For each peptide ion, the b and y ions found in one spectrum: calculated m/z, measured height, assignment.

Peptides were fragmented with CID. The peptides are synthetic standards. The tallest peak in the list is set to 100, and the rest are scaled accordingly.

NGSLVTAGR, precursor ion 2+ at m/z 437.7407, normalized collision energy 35
172.0717 13 b2
232.1404 10 y2
259.1037 23 b3
303.1775 15 y3
372.1878 28 b4
404.2252 95 y4
471.2562 38 b5
503.2936 100 y5
572.3038 8 b6
616.3777 64 y6
643.3409 3 b7
703.4097 18 y7
760.4312 3 y8

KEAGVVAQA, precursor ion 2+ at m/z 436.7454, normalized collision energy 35
218.1135 11 y2
258.1448 1 b2
289.1506 21 y3
292.6738 1 b6^2+
328.1923 21 b7^2+
329.1819 3 b3
386.2034 2 b4
388.2191 58 y4
392.2216 100 b8^2+
485.2718 84 b5
544.3090 2 y6
584.3402 48 b6
615.3461 2 y7
655.3774 24 b7
783.4359 8 b8

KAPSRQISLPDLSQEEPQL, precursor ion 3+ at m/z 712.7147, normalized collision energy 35
357.2133 17 y3
491.2956 9 b9^2+
597.3355 3 b11^2+
653.8775 6 b12^2+
697.3936 3 b13^2+
761.4229 3 b14^2+
825.9441 8 b15^2+
830.3890 2 y7
890.4654 100 b16^2+
938.9918 4 b17^2+
969.0024 1 y17^2+
1003.0211 12 b18^2+
1004.5209 7 y18^2+
1155.5529 3 y10